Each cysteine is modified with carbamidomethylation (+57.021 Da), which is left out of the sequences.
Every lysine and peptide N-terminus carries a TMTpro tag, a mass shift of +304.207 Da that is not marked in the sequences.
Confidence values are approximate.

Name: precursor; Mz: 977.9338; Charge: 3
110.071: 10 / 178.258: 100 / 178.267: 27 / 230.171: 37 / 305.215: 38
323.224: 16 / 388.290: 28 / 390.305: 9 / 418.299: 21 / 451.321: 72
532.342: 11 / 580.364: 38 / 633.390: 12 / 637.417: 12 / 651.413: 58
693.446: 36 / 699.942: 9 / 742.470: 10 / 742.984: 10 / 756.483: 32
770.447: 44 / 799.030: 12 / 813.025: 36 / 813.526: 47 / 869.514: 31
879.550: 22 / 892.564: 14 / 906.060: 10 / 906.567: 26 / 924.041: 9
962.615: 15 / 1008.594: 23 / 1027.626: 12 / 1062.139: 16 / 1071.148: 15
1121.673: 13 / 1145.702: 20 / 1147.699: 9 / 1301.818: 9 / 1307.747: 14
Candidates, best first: {"LNTHVKPLIWIESVIEK": 0.99}
Formula: C119[13C]21H230N26[15N]6O34; Monoisotopic mass: 2930.7779 Da; Explained intensity: 64%; Cleavages seen: 15 of 16; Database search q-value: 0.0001; Neutral mass: 2930.780 Da
Fragment ions: {"imm. H": 110.071, "intact tag": 305.215, "a1": 390.305, "b1": 418.299, "y1": 451.321, "b2": 532.342, "y2": 580.364, "b3": 633.390, "b6++": 651.413, "y3": 693.446, "b7++": 699.942, "b8++": 756.483, "b4": 770.447, "b9++": 813.025, "b9++ iso1": 813.526, "b5": 869.514, "y5": 879.550, "b10++": 906.060, "b11++": 962.615, "y6": 1008.594, "b13-NH3++": 1062.139, "y7": 1121.673, "b6": 1301.818, "y8": 1307.747}

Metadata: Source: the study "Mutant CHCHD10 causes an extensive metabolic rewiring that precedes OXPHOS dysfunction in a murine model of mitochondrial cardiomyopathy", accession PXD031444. This one is from Mus musculus. The enzyme used for digestion was trypsin. Setup: Orbitrap Fusion Lumos, HCD.